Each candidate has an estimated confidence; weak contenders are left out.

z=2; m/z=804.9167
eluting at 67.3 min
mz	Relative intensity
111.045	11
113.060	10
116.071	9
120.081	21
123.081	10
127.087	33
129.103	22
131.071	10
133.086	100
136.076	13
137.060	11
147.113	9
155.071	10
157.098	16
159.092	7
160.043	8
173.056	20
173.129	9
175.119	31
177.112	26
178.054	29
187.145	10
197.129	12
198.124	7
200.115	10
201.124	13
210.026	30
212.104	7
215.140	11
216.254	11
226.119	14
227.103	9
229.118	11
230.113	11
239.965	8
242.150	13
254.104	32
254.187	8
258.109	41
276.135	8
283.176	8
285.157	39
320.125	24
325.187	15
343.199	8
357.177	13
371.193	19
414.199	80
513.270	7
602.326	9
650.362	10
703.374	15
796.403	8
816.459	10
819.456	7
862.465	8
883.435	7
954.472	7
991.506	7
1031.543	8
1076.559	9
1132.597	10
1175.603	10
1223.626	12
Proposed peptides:
  LTQFQESTGK(carb)DLAK | speculative
Precursor neutral mass: 1607.819 Da
Peak assignments: y_1 +K 147.113 | y_8 862.465 | y_9 +E 991.506 | b_2 +LT 215.140 | b_3 +Q 343.199 | y_1-H2O 129.103 | y_2-NH3 201.124 | b_2-H2O 197.129 | b_3-H2O 325.187 | a_2 187.145 | p-NH3(2+) 796.403 | immonium F 120.081

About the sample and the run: Material from Candidatus Nitrospira inopinata was analysed. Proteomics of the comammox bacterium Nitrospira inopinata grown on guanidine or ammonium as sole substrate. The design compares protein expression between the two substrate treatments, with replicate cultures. The proteins had been digested by trypsin. Mass spectrometer: Q Exactive HF. Fragmentation method: HCD.